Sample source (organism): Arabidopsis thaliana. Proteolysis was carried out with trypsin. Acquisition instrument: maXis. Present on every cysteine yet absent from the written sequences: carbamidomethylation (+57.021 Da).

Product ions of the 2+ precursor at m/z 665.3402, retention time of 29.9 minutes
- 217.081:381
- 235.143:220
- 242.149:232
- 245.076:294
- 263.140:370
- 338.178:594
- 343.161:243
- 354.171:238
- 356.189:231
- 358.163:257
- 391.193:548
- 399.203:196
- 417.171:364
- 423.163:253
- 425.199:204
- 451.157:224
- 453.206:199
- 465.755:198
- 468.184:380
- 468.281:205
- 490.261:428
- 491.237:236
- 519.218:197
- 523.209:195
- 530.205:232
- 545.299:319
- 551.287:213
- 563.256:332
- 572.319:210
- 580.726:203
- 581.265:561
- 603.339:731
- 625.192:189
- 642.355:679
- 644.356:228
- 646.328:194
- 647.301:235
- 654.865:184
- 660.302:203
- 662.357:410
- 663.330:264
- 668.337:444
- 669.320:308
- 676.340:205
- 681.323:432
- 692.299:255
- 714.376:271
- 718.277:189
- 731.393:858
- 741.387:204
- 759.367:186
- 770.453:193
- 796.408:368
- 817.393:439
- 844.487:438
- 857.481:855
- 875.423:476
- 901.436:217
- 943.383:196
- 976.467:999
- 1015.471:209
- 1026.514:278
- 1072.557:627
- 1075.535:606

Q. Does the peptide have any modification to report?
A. Negative.

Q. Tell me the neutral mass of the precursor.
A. 1328.666 Da, obtained as 2 × (m/z − 1.00728).

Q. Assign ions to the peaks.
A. 391.193 y3 +SER; 490.261 y4 +V; 603.339 y5 +L; 731.393 y6 +Q; 844.487 y7 +L; 1072.557 y9 +NN; 1026.514 b9; 714.376 y6-NH3; 468.184 b4-H2O; 581.265 b5-H2O; 356.189 internal NLQ

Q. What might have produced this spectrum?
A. EQNNLQLVSER
Posterior probability: 99%
Could also be: -

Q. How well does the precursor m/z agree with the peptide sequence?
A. m/z calculated: 665.3415. Resulting error: -2.0 ppm.